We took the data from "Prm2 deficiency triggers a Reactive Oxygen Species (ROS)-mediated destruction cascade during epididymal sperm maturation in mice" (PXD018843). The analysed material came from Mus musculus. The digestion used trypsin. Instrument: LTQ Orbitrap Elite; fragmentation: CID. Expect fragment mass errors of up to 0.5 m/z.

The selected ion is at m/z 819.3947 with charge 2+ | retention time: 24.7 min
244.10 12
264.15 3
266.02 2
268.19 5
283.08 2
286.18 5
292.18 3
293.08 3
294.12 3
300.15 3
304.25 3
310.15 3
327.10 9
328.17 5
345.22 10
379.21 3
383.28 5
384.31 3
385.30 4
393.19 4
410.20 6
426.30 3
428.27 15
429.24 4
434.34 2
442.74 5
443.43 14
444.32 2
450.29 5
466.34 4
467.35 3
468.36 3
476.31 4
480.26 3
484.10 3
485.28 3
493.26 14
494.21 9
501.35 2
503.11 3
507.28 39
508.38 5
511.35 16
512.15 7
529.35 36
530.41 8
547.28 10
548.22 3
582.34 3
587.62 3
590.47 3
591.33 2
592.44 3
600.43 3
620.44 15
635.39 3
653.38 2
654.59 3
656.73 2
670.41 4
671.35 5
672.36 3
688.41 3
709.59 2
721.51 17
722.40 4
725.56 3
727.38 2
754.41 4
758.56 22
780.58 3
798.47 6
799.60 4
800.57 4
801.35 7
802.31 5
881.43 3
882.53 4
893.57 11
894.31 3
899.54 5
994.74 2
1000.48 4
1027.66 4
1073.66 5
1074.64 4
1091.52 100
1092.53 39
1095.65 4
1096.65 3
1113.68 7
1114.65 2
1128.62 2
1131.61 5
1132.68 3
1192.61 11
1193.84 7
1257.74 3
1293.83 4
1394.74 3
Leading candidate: DQTTTPTATTIGM(ox)QR
Chance of being right: 0.99
Next best: -
PTMs: oxidation on M13; Monoisotopic mass: 1636.7726 Da; Precursor error: +1.3 ppm; Share of listed intensity explained: 57%; Backbone bonds with an ion: 9 of 14; Precursor neutral mass: 1636.775 Da; Specificity: one end was not made by the enzyme; Residues the ladder does not order: D1-Q2, P6-T7, A8-T9, M13-R15
Peak labels: {"y3+": 450.29, "y4+": 507.28, "y5+": 620.44, "y6+": 721.51, "y8+": 893.57, "y10+": 1091.52, "y11+": 1192.61, "y13+": 1394.74, "b2+": 244.10, "b3+": 345.22, "b5+": 547.28, "b11+": 1131.61, "y2-NH3+": 286.18, "y10-H2O+": 1073.66, "b3-H2O+": 327.10, "b4-H2O+": 428.27, "b5-H2O+": 529.35, "b7-H2O+": 727.38, "b8-H2O+": 798.47, "b9-H2O+": 899.54, "b10-H2O+": 1000.48, "b11-H2O+": 1113.68, "y4+ 13C": 508.38, "b5-H2O+ 13C": 530.41, "b5+ 13C": 548.22, "y6+ 13C": 722.40, "b8-H2O+ 13C": 799.60, "y10+ 13C": 1092.53, "b11+ 13C": 1132.68}